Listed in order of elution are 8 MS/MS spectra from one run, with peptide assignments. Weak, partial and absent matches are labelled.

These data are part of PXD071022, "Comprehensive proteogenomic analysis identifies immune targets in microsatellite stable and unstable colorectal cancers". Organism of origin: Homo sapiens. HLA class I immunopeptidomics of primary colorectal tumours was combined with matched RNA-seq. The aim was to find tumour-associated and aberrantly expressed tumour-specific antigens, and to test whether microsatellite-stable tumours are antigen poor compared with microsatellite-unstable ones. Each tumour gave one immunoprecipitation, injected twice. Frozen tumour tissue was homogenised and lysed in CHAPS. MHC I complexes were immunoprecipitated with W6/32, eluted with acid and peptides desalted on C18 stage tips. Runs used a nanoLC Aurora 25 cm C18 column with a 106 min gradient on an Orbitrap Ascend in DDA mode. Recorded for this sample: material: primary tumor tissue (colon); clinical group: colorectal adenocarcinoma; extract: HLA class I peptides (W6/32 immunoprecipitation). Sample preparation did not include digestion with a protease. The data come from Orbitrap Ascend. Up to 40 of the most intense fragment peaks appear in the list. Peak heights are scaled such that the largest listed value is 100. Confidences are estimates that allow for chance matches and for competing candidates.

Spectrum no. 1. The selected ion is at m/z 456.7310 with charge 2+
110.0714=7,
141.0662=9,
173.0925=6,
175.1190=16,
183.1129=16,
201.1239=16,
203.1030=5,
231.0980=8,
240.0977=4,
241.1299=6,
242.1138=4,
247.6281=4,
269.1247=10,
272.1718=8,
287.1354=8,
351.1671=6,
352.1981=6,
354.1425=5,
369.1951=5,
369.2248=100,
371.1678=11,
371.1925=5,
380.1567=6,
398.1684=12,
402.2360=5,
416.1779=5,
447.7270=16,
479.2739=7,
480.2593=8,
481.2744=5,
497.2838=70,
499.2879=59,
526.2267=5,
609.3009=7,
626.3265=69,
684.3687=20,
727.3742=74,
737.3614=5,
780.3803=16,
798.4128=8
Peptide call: GGATEQPPR
Confidence in the match: 99%
Ions assigned: 175.1190: y1 +R | 272.1718: y2 +P | 369.2248: y3 +P | 497.2838: y4 +Q | 626.3265: y5 +E | 727.3742: y6 +T | 798.4128: y7 +A | 287.1354: b4 | 416.1779: b5 +E | 352.1981: y3-NH3 | 479.2739: y4-H2O | 480.2593: y4-NH3 | 609.3009: y5-NH3 | 269.1247: b4-H2O | 398.1684: b5-H2O | 526.2267: b6-H2O | 447.7270: precursor-H2O^2 | 173.0925: internal AT | 203.1030: internal TE-CO | 231.0980: internal TE

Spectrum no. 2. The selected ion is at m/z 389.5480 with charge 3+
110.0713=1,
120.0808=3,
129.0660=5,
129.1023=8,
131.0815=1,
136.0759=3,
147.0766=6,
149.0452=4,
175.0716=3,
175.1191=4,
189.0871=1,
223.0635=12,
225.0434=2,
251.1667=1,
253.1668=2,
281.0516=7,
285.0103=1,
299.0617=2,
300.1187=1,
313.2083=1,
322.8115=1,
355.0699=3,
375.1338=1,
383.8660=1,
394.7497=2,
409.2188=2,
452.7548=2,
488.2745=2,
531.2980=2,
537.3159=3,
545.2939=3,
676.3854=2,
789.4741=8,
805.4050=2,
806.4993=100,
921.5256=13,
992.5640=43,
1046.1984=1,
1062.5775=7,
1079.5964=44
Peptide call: SSADIRKAYR
Confidence in the match: 99%
Ions assigned: 175.1191: y1 +R | 409.2188: y3 +AY | 537.3159: y4 +K | 806.4993: y6 +IR | 921.5256: y7 +D | 992.5640: y8 +A | 1079.5964: y9 +S | 175.0716: b2 +SS | 676.3854: y5-NH3 | 789.4741: y6-NH3 | 452.7548: y7-NH3^2 | 488.2745: y8-NH3^2 | 1062.5775: y9-NH3 | 531.2980: y9-H2O^2 | 147.0766: a2 | 136.0759: immonium Y

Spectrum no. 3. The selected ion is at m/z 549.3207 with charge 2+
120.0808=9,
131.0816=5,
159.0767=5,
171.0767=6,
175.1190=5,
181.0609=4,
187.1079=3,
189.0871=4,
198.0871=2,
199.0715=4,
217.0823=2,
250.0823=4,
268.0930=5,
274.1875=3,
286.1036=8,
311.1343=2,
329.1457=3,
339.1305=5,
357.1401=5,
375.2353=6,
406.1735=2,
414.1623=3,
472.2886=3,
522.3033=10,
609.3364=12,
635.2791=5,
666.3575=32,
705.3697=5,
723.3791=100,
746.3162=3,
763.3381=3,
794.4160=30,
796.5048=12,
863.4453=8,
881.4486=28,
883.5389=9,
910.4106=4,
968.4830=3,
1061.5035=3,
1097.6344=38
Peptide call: DVSPVKPLSR
Confidence in the match: 90%
Ions assigned: 175.1190: y1 +R | 375.2353: y3 +LS | 472.2886: y4 +P | 796.5048: y7 +PVK | 883.5389: y8 +S | 187.1079: a2 | 1097.6344: precursor
Likely also present: GEFQTQHSY (2+, m/z 548.74): 406.1735: y3 | 635.2791: y5 | 763.3381: y6 | 910.4106: y7

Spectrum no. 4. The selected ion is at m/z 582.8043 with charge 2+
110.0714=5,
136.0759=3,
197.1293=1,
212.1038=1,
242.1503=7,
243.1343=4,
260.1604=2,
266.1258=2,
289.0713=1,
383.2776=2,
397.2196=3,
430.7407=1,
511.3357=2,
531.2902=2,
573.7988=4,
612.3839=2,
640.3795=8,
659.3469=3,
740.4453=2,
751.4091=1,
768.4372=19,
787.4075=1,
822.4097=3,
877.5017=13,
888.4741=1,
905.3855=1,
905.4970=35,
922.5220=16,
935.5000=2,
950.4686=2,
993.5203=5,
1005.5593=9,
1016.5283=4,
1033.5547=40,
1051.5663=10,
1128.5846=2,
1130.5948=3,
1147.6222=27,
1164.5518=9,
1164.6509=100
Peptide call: QTLYQVQER
Confidence in the match: 90%
Ions assigned: 531.2902: y4 | 659.3469: y5 +Q | 822.4097: y6 +Y | 935.5000: y7 +L | 212.1038: b2-H2O | 573.7988: precursor-H2O^2 | 136.0759: immonium Y
Likely also present: RLLQEQHQL (2+, m/z 582.83): 260.1604: y2 | 383.2776: b3 | 397.2196: y3 | 511.3357: b4 | 640.3795: b5 | 768.4372: b6 | 905.4970: b7 | 1033.5547: b8

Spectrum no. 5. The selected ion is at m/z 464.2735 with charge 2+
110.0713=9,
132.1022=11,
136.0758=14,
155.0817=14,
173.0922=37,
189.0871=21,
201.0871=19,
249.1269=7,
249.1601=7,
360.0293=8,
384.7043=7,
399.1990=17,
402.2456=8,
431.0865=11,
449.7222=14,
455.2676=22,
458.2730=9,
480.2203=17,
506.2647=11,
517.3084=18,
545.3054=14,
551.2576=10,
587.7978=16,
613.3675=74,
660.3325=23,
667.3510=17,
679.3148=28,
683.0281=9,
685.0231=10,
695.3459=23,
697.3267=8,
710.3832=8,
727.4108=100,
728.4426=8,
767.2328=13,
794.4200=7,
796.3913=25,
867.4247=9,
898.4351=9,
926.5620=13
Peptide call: QAVNLAVGR
Confidence in the match: 65%
Ions assigned: 402.2456: y4 | 728.4426: y7 +VNL | 455.2676: precursor-H2O^2
Likely also present: DTYLTHDSPSVR (3+, m/z 464.23): 458.2730: y4 | 545.3054: y5 | 660.3325: y6 | 898.4351: y8

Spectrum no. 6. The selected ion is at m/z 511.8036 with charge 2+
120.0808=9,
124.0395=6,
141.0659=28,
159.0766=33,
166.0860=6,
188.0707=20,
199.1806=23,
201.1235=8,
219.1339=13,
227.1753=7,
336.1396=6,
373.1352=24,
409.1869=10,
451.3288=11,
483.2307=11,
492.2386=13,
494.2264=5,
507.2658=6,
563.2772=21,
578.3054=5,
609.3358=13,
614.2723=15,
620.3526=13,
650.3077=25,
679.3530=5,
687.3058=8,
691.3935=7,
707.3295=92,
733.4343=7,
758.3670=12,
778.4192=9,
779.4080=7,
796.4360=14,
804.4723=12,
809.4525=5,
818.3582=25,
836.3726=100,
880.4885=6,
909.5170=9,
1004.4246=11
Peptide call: ILQQHIATV
Confidence in the match: 99%
Ions assigned: 219.1339: y2 +TV | 796.4360: y7 | 909.5170: y8 +L | 227.1753: b2 +IL | 620.3526: b5 +QQH | 733.4343: b6 +I | 804.4723: b7 +A | 201.1235: y2-H2O | 778.4192: y7-H2O | 779.4080: y7-NH3 | 199.1806: a2
Likely also present: GEEGSARMW (2+, m/z 511.72): 336.1396: y2 | 373.1352: b4 | 492.2386: y3 | 563.2772: y4 | 650.3077: y5 | 687.3058: b7 | 707.3295: y6 | 836.3726: y7

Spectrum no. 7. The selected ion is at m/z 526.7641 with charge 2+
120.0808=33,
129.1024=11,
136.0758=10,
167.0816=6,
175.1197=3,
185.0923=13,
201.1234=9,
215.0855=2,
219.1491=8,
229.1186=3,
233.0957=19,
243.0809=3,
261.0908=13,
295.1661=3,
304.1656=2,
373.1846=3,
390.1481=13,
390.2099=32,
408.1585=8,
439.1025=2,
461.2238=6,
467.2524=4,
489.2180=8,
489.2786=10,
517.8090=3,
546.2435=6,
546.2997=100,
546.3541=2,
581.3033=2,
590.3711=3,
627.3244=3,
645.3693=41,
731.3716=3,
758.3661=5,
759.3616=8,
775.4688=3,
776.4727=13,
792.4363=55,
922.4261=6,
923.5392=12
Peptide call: EMFVGVGASR
Confidence in the match: 99%
Ions assigned: 175.1197: y1 +R | 390.2099: y4 +GAS | 489.2786: y5 +V | 546.2997: y6 +G | 645.3693: y7 +V | 792.4363: y8 +F | 261.0908: b2 +EM | 408.1585: b3 +F | 373.1846: y4-NH3 | 243.0809: b2-H2O | 390.1481: b3-H2O | 489.2180: b4-H2O | 546.2435: b5-H2O | 233.0957: a2 | 304.1656: internal FVG | 120.0808: immonium F

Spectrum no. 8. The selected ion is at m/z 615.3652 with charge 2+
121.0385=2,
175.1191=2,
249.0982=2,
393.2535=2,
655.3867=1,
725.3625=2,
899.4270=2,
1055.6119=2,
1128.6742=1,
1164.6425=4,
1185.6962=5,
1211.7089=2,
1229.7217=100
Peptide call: TTLELLEVRR
Confidence in the match: 90%
Ions assigned: 175.1191: y1 +R | 393.2535: y6^2 | 1128.6742: y9 +TLE | 1055.6119: b9 | 655.3867: y5-NH3 | 1229.7217: precursor